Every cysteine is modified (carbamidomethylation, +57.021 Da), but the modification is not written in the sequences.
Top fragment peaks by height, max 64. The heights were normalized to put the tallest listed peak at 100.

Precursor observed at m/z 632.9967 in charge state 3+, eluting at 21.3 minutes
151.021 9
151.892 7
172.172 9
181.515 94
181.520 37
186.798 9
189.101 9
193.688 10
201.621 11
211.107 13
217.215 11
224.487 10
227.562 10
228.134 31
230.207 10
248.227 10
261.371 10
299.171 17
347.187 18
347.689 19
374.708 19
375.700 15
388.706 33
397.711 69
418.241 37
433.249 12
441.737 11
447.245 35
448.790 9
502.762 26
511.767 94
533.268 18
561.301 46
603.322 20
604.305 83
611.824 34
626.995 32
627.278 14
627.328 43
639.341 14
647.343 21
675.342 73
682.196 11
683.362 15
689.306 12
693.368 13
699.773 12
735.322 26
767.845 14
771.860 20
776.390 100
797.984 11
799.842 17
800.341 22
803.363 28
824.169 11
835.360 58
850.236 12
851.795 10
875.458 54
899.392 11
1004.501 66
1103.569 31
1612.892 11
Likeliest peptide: GALKDAHTVEVTAADGSVR, secure
Modifications: none
Calculated monoisotopic mass: 1895.9701 Da
Share of listed intensity explained: 52%
Bond coverage: 9 of 18
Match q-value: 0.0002
Source protein: glutathione-disulfide reductase (CHLRE_06g262100v5, A0A2K3DMT3)
Location: 133-151
Protein's organism: Chlamydomonas reinhardtii
Measured neutral mass: 1895.968 Da
Identified fragments: b7++ at 347.187 | b8++ at 397.711 | y4 at 418.241 | b9++ at 447.245 | b10++ at 511.767 | y5 at 533.268 | b11++ at 561.301 | y6 at 604.305 | b12++ at 611.824 | precursor-H2O+++ at 626.995 | precursor-NH3+++ at 627.328 | b13++ at 647.343 | y7 at 675.342 | b7 at 693.368 | y8 at 776.390 | y9 at 875.458 | y10 at 1004.501 | y11 at 1103.569

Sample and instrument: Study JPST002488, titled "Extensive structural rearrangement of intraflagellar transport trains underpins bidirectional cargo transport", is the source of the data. The sample material stems from Chlamydomonas reinhardtii. Sample details: strain: CC-4422 (dhc1b-3, mt+); genotype: dhc1b-3 temperature-sensitive dynein-2 heavy chain mutant; material: cilia; treatment: 34 °C for 10 hours, in situ DSSO cross-linking; medium: Tris-acetate-phosphate (TAP); extract: DSSO cross-linked peptides, size exclusion chromatography fraction; fraction: SEC C4. Proteolysis was carried out with trypsin. For these measurements the instrument was Orbitrap Eclipse.